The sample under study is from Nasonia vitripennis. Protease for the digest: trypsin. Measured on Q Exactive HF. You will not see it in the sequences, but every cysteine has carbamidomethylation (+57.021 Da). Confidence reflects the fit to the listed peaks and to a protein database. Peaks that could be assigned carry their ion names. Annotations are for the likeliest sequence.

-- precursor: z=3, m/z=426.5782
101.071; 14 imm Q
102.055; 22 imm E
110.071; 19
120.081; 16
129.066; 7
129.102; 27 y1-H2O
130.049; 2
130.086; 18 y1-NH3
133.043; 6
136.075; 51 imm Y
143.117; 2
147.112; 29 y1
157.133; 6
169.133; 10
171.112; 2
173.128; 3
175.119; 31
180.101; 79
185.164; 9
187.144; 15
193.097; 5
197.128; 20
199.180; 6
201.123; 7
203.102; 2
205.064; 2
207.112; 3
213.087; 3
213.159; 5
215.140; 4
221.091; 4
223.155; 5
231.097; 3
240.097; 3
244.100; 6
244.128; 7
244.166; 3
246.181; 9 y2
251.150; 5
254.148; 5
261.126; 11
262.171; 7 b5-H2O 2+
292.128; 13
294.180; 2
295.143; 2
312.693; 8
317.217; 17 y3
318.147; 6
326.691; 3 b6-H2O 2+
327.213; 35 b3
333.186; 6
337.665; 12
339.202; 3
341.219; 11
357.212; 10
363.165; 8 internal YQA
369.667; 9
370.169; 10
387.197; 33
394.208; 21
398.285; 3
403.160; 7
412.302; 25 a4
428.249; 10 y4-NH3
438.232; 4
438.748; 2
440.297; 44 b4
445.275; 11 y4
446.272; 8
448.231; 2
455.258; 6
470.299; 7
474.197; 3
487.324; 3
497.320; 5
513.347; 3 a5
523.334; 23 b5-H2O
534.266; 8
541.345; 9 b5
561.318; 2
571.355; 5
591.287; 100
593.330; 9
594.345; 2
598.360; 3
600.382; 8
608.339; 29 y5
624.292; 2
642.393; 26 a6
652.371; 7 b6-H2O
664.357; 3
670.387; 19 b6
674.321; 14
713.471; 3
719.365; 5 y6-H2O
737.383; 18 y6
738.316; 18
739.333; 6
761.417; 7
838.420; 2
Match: RLGLTEYQAVK
Probability correct: 0.99
Formula: C57H96N16O17
Calculated mass: 1276.7139 Da
Mass error: -0.9 ppm
Share of listed intensity explained: 40%
Bonds covered: 8 of 10
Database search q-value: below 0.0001
Stretches of unproven order: R1-G3
Further peaks fit a co-eluting peptide: LM[+15.9949]GFPDR, charge 2, m/z 426.21; its peaks: y1 175.12, b2 261.13, b3 318.15, y3 387.20, y4 534.27, y5 591.29